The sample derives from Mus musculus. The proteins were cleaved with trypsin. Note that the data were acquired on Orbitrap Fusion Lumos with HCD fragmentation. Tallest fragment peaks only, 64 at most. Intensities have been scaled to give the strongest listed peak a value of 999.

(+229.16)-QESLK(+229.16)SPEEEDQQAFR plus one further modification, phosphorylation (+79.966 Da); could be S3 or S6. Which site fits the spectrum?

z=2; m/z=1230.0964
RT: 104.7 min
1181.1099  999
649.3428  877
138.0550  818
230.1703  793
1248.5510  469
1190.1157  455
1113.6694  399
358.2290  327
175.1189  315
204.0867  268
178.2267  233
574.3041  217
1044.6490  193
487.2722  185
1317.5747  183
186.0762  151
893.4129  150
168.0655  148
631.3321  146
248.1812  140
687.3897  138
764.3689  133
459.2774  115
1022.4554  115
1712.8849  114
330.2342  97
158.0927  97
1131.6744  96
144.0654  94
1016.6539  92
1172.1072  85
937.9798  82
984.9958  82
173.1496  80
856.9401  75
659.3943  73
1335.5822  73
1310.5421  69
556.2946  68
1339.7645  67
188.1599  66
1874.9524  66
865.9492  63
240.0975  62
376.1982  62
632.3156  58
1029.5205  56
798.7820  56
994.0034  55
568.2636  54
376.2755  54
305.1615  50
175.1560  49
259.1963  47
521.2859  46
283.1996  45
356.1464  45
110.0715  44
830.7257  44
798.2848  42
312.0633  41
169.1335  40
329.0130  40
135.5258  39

Placement on S6 fits b3 at 574.3041, b4 at 687.3897 and b5 at 1044.6490; placement on S3 does not. (+229.16)-QESLK(+229.16)S(+79.97)PEEEDQQAFR, modified at S6.

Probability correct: 99%
Annotated peaks: 1181.1099 [p-H3PO4(2+)], 649.3428 [y5], 230.1703 [whole tag], 1248.5510 [y10], 1113.6694 [b6-H3PO4], 358.2290 [b1], 175.1189 [y1], 574.3041 [b3], 1044.6490 [b5], 487.2722 [b2], 1317.5747 [y11-H3PO4], 893.4129 [y7], 687.3897 [b4], 764.3689 [y6], 459.2774 [a2], 1022.4554 [y8], 1712.8849 [b11-H3PO4], 330.2342 [a1], 158.0927 [y1-NH3], 1016.6539 [a5], 937.9798 [y14-H3PO4(2+)], 984.9958 [b13-H3PO4(2+)], 856.9401 [b11-H3PO4(2+)], 659.3943 [a4], 556.2946 [b3-H2O], 1339.7645 [b8-H3PO4], 1874.9524 [y14-H3PO4], 376.1982 [y3-NH3], 632.3156 [y5-NH3], 305.1615 [y2-NH3], 521.2859 [y4], 356.1464 [internal PEE]